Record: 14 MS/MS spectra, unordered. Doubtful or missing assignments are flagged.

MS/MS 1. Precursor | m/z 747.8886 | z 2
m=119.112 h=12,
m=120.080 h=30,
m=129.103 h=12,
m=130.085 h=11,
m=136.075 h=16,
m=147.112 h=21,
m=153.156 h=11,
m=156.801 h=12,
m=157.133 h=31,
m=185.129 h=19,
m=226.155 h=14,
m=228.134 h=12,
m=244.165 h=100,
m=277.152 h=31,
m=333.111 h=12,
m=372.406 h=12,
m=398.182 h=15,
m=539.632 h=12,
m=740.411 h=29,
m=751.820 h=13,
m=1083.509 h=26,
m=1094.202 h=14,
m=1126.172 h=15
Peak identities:
y1 +K 147.112
y2 +P 244.165
y6 740.411
y9 +NND 1083.509
b2 +AL 185.129
y1-H2O 129.103
y1-NH3 130.085
y2-H2O 226.155
a2 157.133
internal-LN 228.134
internal-PNW 398.182
Putative peptide: ALGGLNNDPNWVPK [90%]
Error: -0.0 ppm
Explained intensity: 61%
Precursor neutral mass: 1493.763 Da

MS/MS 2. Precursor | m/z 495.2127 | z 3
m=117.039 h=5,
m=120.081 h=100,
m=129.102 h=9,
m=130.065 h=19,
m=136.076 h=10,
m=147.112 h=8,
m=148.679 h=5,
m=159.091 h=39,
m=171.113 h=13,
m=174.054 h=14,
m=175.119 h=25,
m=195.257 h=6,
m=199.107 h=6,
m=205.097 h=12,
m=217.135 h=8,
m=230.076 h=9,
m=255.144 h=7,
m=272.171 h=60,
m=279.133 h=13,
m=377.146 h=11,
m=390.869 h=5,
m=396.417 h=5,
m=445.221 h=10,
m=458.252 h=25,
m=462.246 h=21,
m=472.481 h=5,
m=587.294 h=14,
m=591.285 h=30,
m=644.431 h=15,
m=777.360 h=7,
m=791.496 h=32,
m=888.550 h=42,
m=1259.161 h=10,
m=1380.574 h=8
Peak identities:
y1 +R 175.119
y2 +P 272.171
y3 +W[+3.9949] 462.246
y4 +E 591.285
y5 +W 777.360
b2 +FG 205.097
b4 +GD 377.146
y2-NH3 255.144
y3-NH3 445.221
internal-DN 230.076
imm(F) 120.081
imm(W) 159.091
Putative peptide: FGGDTDNWEW[+3.9949]PR [75%]; or FGGDTDNW[+3.9949]EWPR [10%]
The doubt is over which residue is modified.
Precursor neutral mass: 1482.616 Da

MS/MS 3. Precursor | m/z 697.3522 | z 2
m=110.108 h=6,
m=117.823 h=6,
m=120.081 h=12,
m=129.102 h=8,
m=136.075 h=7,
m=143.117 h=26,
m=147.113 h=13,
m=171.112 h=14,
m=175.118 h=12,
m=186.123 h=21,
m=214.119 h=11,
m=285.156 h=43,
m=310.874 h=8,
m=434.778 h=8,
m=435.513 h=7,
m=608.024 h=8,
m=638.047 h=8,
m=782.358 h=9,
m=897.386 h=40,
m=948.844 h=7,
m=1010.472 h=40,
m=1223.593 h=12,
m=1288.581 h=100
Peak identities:
y1 +K 147.113
y6 782.358
y7 +N[+0.9840] 897.386
y8 +L 1010.472
y10 +NV 1223.593
b2 +AV 171.112
b3 +N 285.156
y1-H2O 129.102
a2 143.117
internal-VN-CO 186.123
internal-VN 214.119
imm(Y) 136.075
Putative peptide: AVNVLN[+0.9840]NQTEYK [80%]; or AVNVLNN[+0.9840]QTEYK [15%]
The doubt is over which residue is modified.
Precursor neutral mass: 1392.690 Da

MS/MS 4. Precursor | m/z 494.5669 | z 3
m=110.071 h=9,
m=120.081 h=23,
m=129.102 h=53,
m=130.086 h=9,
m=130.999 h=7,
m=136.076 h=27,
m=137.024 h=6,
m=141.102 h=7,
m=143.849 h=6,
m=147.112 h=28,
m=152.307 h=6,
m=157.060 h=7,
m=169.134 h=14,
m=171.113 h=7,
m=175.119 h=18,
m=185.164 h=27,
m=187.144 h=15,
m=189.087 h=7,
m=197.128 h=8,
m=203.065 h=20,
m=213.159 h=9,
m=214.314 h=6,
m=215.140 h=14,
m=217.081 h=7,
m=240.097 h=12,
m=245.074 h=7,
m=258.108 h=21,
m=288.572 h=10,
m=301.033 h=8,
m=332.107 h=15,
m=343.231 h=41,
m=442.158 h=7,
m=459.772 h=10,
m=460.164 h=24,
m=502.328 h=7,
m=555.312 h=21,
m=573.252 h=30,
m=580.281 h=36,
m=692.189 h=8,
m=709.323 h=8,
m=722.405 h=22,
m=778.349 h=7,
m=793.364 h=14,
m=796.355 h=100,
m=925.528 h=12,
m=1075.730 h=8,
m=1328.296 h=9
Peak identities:
y1 +R 175.119
y4 +TNW[+3.9949] 580.281
y5 +E 709.323
y6 +S 796.355
b2 +SD 203.065
b3 +E 332.107
b4 +Q 460.164
b5 +L 573.252
y6-H2O 778.349
b4-H2O 442.158
Putative peptide: SDEQLISETNW[+3.9949]R [85%]; or none of these [15%]
Error: -0.4 ppm
Explained intensity: 34%
Precursor neutral mass: 1480.679 Da

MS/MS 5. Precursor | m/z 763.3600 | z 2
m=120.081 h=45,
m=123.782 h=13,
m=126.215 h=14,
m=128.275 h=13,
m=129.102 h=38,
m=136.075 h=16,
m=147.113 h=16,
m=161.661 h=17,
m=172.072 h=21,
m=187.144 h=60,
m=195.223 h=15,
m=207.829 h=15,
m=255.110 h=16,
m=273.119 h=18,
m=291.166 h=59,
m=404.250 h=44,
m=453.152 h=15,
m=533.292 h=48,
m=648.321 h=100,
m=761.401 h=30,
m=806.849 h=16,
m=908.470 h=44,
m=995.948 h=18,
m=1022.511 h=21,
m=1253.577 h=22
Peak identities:
y1 +K 147.113
y3 +SG 291.166
y4 +L 404.250
y5 +E 533.292
y6 +N[+0.9840] 648.321
y7 +L 761.401
y8 +F 908.470
y9 +N 1022.511
b2 +NG 172.072
b3 +T 273.119
y1-H2O 129.102
b3-H2O 255.110
imm(F) 120.081
Putative peptide: NGTSSGNFLN[+0.9840]ELSGK [98%]
Error: -0.1 ppm
Explained intensity: 68%
Precursor neutral mass: 1524.705 Da

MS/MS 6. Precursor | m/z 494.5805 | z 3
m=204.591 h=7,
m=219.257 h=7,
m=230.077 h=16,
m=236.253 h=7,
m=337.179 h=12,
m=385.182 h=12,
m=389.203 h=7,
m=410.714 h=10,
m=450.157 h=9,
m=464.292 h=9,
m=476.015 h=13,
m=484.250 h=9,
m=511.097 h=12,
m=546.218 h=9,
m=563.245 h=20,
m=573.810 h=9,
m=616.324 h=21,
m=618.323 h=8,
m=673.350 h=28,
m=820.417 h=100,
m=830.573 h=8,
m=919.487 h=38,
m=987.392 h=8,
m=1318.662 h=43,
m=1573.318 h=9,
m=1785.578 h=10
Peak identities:
y5 616.324
y6 +G 673.350
y6++ 337.179
y7 +F 820.417
y7++ 410.714
y8 +V 919.487
y10++ +NI 573.810
y12 +GN[+0.9840] 1318.662
b4 450.157
b5 +I 563.245
b5-NH3 546.218
internal-N[+0.9840]N 230.077
Putative peptide: YGN[+0.9840]NIVFGPDKEK [95%]
Error: -0.1 ppm
Explained intensity: 72%
Precursor neutral mass: 1480.720 Da

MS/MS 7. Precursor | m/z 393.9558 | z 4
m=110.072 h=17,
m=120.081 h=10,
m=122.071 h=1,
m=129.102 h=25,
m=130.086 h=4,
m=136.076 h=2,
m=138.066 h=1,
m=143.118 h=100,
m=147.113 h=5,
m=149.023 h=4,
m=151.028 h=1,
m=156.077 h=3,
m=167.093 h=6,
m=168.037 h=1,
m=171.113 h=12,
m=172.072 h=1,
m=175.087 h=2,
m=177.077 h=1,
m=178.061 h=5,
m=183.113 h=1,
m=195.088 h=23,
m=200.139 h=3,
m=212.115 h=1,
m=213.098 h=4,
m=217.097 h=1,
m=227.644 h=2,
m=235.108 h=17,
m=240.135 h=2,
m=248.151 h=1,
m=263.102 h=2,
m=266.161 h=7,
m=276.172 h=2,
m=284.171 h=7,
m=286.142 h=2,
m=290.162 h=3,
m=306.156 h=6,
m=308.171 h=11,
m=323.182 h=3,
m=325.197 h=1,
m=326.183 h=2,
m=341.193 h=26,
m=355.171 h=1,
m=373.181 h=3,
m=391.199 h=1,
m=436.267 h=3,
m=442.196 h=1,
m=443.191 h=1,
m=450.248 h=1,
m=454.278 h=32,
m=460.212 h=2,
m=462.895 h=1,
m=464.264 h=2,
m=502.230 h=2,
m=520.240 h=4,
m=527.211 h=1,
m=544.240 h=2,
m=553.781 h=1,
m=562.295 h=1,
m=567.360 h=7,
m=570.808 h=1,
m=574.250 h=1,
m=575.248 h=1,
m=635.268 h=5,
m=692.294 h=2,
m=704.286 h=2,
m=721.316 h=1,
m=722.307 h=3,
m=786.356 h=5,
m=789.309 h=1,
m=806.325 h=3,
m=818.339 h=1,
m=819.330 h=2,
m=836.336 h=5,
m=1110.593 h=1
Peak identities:
y1 +K 147.113
y2 +H 284.171
y3 +G 341.193
y4 +L 454.278
y4++ 227.644
y5 +I 567.360
y10++ 570.808
b2 +GI 171.113
b3 +D 286.142
y1-H2O 129.102
y1-NH3 130.086
y2-H2O 266.161
y3-H2O 323.182
y4-H2O 436.267
y10-NH3++ 562.295
a2 143.118
internal-GH-CO 167.093
internal-GH 195.088
internal-DF-CO 235.108
internal-DF 263.102
internal-FK 276.172
internal-LGH 308.171
internal-DFK 391.199
internal-DFKE 520.240
imm(H) 110.072
imm(F) 120.081
Putative peptide: GIDFKEDSNILGHK [75%]; or none of these [25%]
Precursor neutral mass: 1571.794 Da

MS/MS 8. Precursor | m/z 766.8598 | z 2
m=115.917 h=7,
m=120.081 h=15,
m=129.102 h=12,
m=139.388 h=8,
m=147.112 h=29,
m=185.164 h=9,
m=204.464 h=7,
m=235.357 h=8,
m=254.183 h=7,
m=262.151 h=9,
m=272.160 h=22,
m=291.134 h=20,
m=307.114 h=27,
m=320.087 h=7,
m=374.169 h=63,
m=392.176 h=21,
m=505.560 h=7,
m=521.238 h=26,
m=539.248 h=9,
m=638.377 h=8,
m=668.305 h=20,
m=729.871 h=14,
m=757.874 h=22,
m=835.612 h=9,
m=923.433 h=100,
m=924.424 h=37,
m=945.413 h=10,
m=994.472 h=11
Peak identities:
y2 +SR 262.151
y6 668.305
y9 +PSA 923.433
y10 +A 994.472
b2 +[+27.9949]-YV 291.134
b3 +T 392.176
b4 +F 539.248
b3-H2O 374.169
b4-H2O 521.238
imm(F) 120.081
Putative peptide: [+27.9949]-YVTFAPSAPGHDSR [40%]; or none of these [60%]
Precursor neutral mass: 1531.705 Da

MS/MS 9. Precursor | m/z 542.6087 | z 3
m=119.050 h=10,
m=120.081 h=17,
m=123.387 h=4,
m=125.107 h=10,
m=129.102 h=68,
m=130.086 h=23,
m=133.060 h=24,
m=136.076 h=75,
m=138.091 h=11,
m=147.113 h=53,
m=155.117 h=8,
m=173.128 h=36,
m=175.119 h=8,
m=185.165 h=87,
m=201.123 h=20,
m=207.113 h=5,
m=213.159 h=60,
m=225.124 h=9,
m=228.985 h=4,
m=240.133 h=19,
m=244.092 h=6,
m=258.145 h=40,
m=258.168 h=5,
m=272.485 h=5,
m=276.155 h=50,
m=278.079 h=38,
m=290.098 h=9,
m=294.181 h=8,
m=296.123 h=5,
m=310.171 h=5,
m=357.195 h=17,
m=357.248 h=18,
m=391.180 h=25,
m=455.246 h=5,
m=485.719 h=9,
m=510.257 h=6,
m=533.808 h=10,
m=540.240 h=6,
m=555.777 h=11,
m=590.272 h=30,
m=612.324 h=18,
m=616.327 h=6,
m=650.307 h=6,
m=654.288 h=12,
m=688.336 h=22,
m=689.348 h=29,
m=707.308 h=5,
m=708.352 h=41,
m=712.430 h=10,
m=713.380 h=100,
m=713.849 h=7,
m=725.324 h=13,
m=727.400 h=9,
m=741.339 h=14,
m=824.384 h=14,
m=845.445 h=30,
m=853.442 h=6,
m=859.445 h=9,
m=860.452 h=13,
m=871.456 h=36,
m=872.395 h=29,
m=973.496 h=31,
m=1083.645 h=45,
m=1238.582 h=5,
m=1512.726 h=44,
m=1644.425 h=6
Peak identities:
y1 +K 147.113
y2 +E 276.155
y3 +N[+0.9840] 391.180
y5 +AQ 590.272
y6 +V 689.348
y8 +AV 859.445
y9 +N 973.496
y10++ +H 555.777
y11++ +L 612.324
y14 +SSD 1512.726
b2 +LS 201.123
y1-H2O 129.102
y1-NH3 130.086
y2-H2O 258.145
b10-NH3++ 510.257
a2 173.128
internal-SSD 290.098
Putative peptide: LSSDLHNAVVAQN[+0.9840]EK [99%]
Error: -0.9 ppm
Explained intensity: 35%
Precursor neutral mass: 1624.804 Da

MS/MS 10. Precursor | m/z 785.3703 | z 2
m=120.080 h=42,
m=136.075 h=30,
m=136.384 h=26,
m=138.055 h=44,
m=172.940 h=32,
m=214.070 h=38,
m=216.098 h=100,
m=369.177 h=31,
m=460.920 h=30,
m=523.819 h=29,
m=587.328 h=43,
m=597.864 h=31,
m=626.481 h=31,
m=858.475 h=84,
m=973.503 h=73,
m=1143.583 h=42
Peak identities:
y5 587.328
y8 +GLT 858.475
y9 +N[+0.9840] 973.503
b2 +TN 216.098
y11-CH4SO 1143.583
imm(F) 120.080
Putative peptide: TNFSM[+15.9949]N[+0.9840]GLTGNQIR [45%]; or none of these [55%]
Precursor neutral mass: 1568.726 Da

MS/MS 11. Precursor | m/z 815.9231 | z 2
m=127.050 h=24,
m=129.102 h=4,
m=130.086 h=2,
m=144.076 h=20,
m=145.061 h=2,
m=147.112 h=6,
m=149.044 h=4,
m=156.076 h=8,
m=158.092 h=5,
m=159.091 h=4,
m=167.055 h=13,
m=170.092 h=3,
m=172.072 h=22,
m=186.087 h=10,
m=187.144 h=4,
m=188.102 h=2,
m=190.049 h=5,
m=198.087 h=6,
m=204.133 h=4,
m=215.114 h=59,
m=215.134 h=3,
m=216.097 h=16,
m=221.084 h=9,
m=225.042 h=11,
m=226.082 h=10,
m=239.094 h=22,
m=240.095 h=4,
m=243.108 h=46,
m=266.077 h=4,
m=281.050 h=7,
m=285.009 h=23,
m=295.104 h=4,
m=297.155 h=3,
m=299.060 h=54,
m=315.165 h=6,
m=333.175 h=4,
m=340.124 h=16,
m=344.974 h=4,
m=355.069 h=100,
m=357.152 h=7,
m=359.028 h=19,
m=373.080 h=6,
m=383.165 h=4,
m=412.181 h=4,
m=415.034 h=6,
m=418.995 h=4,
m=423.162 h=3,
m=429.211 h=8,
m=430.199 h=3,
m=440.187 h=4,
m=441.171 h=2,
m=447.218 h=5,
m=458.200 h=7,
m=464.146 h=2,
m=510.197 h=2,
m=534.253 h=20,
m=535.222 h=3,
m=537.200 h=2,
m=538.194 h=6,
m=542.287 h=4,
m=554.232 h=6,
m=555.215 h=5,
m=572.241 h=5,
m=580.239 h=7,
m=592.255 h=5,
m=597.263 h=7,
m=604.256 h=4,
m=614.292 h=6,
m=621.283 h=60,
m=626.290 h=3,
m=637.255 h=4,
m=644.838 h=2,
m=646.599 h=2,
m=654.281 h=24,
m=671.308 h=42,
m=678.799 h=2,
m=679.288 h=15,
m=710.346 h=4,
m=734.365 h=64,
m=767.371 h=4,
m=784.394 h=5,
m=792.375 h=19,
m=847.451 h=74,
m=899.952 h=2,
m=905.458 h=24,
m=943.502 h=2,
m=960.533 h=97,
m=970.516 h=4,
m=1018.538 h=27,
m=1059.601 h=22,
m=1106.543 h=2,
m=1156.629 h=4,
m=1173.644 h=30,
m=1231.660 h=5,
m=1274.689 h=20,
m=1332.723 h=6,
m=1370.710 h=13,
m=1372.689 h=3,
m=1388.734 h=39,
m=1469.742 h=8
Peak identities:
y1 +K 147.112
y3 +GE 333.175
y4 +N 447.218
y5 +S 534.253
y6 +S 621.283
y7 +L 734.365
y8 +I 847.451
y9 +I 960.533
y10 +V 1059.601
y11 +N 1173.644
y12 +T 1274.689
y13 +N 1388.734
b1 +[+57.0215]-N 172.072
b2 +A 243.108
b3 +N 357.152
b4 +T 458.200
b5 +N 572.241
b6 +V 671.308
b7 +I 784.394
y1-H2O 129.102
y1-NH3 130.086
y3-H2O 315.165
y4-H2O 429.211
y6-NH3 604.256
y9-NH3 943.502
b2-NH3 226.082
b3-NH3 340.124
b4-H2O 440.187
b4-NH3 441.171
b5-H2O 554.232
b5-NH3 555.215
b6-NH3 654.281
b7-NH3 767.371
a1 144.076
a2 215.114
internal-AN-CO 158.092
internal-AN 186.087
internal-NT-CO 188.102
internal-NT-H2O 198.087
internal-NT 216.097
Putative peptide: [+57.0215]-NANTNVIILSSNGEK [40%]; or none of these [60%]
Precursor neutral mass: 1629.832 Da

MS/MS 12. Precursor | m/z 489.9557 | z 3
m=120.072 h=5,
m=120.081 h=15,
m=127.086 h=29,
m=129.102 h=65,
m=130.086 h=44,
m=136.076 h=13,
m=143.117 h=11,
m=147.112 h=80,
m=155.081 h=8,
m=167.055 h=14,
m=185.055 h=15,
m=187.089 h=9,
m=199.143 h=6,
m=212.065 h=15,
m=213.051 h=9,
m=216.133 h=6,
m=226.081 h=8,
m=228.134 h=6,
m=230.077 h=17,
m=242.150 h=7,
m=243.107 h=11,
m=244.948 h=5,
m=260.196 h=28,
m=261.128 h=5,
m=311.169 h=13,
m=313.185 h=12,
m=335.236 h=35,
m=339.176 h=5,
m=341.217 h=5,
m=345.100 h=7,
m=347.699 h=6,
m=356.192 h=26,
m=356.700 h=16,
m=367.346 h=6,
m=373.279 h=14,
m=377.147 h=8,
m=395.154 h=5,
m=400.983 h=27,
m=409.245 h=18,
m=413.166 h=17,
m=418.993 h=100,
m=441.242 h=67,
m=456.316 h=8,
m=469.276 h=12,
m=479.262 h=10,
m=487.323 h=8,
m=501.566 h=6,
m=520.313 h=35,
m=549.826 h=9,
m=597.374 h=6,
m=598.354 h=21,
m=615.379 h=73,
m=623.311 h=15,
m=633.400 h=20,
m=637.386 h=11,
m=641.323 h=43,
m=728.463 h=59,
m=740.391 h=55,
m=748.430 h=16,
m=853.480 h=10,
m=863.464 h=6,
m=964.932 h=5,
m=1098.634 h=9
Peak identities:
y1 +K 147.112
y2 +I 260.196
y3 +I 373.279
y4 +N 487.323
y5 +Q 615.379
y6 +I 728.463
y10++ 549.826
b2 +GP 155.081
b7 641.323
b8 +V 740.391
b9 +I 853.480
y1-H2O 129.102
y1-NH3 130.086
y5-NH3 598.354
b7-H2O 623.311
a2 127.086
internal-SK 216.133
internal-NI 228.134
internal-IQ 242.150
internal-QN 243.107
internal-PSK 313.185
internal-VIQ 341.217
internal-IQN 356.192
internal-IQNI 469.276
Putative peptide: GPSKPSSVIQNIIK [99%]
Error: -0.3 ppm
Explained intensity: 52%
Precursor neutral mass: 1466.845 Da

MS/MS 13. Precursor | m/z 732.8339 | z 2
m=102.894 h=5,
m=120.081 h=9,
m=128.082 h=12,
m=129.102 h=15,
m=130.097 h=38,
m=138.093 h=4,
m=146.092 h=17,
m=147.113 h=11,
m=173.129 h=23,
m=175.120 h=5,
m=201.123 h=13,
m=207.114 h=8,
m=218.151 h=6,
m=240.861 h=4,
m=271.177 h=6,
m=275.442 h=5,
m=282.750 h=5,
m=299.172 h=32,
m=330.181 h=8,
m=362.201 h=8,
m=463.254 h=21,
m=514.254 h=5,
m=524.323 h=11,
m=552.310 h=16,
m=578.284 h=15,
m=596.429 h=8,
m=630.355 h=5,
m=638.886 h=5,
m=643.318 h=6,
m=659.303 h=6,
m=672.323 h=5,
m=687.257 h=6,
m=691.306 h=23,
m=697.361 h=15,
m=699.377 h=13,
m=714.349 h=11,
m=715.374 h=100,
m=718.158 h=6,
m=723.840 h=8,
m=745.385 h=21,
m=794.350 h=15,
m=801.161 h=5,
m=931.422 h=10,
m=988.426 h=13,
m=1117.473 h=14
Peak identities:
y1 +K 147.113
y2 +A 218.151
y4 +GS 362.201
y5 +T 463.254
y6 +S[+27.9949] 578.284
y8 +TD 794.350
y9 +H 931.422
y10 +G 988.426
y11 +E 1117.473
y13++ +SI 659.303
y1-H2O 129.102
y2-NH3 201.123
b3-H2O 330.181
a2 207.114
precursor-H2O++ 723.840
imm(F) 120.081
Putative peptide: FSIEGHTDS[+27.9949]TGSAK [75%]; or FSIEGHTDST[+27.9949]GSAK [10%]; or none of these [15%]
The doubt is over which residue is modified.
Precursor neutral mass: 1463.653 Da

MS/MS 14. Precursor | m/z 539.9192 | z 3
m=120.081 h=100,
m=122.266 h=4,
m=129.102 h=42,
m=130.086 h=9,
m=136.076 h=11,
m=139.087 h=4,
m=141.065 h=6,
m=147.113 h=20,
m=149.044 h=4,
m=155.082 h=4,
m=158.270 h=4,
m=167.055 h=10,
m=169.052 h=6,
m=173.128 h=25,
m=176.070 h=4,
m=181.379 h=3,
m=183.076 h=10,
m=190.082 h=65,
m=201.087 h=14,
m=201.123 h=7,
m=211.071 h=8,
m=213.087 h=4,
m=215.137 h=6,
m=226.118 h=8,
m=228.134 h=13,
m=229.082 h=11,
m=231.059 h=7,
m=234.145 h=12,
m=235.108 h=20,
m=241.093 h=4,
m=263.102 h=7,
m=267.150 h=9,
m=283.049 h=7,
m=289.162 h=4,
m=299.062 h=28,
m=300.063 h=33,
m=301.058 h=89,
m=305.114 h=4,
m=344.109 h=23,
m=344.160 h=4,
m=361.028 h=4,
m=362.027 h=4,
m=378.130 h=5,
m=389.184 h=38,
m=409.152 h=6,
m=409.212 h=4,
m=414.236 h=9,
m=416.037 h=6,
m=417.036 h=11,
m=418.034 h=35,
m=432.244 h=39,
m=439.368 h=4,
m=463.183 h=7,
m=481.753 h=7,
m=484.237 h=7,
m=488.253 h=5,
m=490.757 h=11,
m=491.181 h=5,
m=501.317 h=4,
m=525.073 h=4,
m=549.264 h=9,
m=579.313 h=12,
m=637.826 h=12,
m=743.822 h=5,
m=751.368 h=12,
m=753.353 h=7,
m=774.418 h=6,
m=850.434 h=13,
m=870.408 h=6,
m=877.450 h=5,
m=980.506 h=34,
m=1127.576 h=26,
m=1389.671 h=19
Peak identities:
y1 +K 147.113
y2 +S 234.145
y4 +PT 432.244
y5 +F 579.313
y9 980.506
y9++ 490.757
y10 +F 1127.576
y11++ +F 637.826
y12 +D 1389.671
b2 +[+42.0106]-AD 229.082
b3 +D 344.109
b4 +F 491.181
y1-H2O 129.102
y1-NH3 130.086
y4-H2O 414.236
y9-H2O++ 481.753
b2-H2O 211.071
a2 201.087
a4 463.183
internal-DDF 378.130
internal-DKFP 488.253
imm(F) 120.081
Putative peptide: [+42.0106]-ADDFFGTDKFPTSK [85%]; or none of these [15%]
Error: -0.1 ppm
Explained intensity: 42%
Precursor neutral mass: 1616.736 Da

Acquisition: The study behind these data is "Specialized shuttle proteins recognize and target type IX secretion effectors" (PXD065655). The material is from Flavobacterium johnsoniae. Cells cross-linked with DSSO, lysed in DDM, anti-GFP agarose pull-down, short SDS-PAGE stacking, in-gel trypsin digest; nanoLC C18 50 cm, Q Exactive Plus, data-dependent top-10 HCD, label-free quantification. Protease for the digest: trypsin. Acquisition was done on Q Exactive Plus. Multiply charged fragments may be listed at their singly charged m/z, since the data were charge-deconvoluted.